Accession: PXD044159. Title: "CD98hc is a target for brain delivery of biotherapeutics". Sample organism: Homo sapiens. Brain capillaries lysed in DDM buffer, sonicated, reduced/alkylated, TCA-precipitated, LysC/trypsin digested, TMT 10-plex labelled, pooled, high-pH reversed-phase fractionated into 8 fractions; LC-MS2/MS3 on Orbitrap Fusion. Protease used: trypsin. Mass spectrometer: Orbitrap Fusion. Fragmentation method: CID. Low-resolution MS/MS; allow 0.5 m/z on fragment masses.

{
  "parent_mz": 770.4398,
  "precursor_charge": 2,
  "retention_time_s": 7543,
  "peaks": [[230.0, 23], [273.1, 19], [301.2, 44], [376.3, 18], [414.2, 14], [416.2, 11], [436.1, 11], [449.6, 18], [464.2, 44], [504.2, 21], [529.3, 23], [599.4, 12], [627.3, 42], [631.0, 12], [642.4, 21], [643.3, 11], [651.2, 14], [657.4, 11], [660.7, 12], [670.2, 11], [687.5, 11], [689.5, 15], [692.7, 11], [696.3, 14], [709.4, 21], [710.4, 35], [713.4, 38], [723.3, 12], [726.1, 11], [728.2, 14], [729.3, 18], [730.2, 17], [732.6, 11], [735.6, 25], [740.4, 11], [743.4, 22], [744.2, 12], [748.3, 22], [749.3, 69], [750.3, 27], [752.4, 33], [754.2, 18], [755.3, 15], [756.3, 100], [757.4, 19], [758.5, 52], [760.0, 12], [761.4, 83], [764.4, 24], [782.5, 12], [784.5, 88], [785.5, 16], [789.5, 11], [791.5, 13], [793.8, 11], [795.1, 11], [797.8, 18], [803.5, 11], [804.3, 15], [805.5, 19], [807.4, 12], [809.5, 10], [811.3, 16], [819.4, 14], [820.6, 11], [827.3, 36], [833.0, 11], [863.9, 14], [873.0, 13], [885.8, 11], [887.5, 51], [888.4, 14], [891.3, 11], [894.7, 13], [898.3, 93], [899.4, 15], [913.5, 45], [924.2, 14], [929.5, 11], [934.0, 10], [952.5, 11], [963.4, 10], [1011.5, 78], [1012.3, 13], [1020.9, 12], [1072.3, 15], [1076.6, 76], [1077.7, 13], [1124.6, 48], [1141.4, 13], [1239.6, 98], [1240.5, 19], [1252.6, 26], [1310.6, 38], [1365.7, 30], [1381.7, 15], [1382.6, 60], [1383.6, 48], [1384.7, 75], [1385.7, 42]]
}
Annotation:
y3 +QLR: 416.2
y4 +L: 529.3
y5 +L: 642.4
y6 +A: 713.4
y7 +A: 784.5
y8 +E: 913.5
y9 +Y: 1076.6
y10 +Y: 1239.6
b1 +[TMT6plex]-A: 301.2
b2 +Y: 464.2
b3 +Y: 627.3
b4 +E: 756.3
b5 +A: 827.3
b6 +A: 898.3
b7 +L: 1011.5
b8 +L: 1124.6
b9 +Q: 1252.6
b10 +L: 1365.7
a1: 273.1
a2: 436.1
a4: 728.2
parent-H2O²⁺: 761.4
y5 M+1: 643.3
b4 M+1: 757.4
y7 M+1: 785.5
b6 M+1: 899.4
b7 M+1: 1012.3
y9 M+1: 1077.7
y10 M+1: 1240.5
First choice: [TMT6plex]-AYYEAALLQLR, 0.99
Modifications: a TMT 6/10/11-plex tag on the N-terminus; Formula: C69[13C]4H115N16[15N]O19; Calculated monoisotopic mass: 1538.8660 Da; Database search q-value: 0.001; Species: Homo sapiens; Termini: one end was not made by the enzyme; Order not shown by the fragments: none